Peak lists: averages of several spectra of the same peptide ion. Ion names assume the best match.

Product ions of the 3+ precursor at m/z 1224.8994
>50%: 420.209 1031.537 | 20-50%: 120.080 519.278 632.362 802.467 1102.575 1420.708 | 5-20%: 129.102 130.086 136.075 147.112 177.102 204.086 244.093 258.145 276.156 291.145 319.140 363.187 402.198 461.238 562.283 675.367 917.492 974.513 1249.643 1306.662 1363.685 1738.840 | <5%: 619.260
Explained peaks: y_1 +K (147.112) | y_2 +E (276.156) | y_3 +S (363.187) | y_4 +G (420.209) | y_5 +V (519.278) | y_6 +L (632.362) | y_8 +GL (802.467) | y_9 +D (917.492) | y_10 +G (974.513) | y_11 +G (1031.537) | y_12 +A (1102.575) | y_13 +F (1249.643) | y_14 +G (1306.662) | y_15 +G (1363.685) | y_16 +G (1420.708) | y_20 (1738.840) | y_1-H2O (129.102) | y_1-NH3 (130.086) | y_2-H2O (258.145) | y_4-H2O (402.198) | b_3-H2O (244.093) | int. GFGG (319.140) | imm(F) (120.080) | imm(Y) (136.075)
Candidate: SSSSSSFGSGFGGGYGGGLGAGLGGGFGGGFAGGDGLLVGSEK
Confidence in the match: 90%
Calculated monoisotopic mass: 3671.6764 Da
Protein: Keratin, type I cytoskeletal 14 (KRT14, P02533)
Protein's organism: Homo sapiens

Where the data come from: Species of origin: Homo sapiens. The spectra were recorded with HCD fragmentation.